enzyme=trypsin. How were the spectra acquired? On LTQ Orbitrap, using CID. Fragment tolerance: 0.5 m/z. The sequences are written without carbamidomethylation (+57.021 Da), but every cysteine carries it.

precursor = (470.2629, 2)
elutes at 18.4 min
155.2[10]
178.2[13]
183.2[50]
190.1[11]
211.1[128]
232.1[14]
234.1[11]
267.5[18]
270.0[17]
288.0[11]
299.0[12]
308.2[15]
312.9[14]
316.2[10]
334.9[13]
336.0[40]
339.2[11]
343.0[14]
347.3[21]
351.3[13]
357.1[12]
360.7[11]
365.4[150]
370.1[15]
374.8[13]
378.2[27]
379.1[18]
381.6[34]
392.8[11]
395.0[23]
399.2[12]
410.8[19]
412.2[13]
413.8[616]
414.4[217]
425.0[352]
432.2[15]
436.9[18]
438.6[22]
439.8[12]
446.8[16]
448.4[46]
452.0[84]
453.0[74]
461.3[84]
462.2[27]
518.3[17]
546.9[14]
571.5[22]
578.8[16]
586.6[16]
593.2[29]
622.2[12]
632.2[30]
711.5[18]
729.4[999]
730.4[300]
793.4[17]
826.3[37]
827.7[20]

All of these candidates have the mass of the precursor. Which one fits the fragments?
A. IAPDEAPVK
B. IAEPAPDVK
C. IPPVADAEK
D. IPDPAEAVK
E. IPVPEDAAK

Chosen: C (IPPVADAEK).

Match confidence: confident, 99%
Peak annotations: 183.2 is a2; 211.1 is b2; 347.3 is y3; 365.4 is y7++; 413.8 is y8++; 461.3 is precursor-H2O++; 593.2 is b6; 632.2 is y6; 729.4 is y7; 730.4 is y7 iso1; 826.3 is y8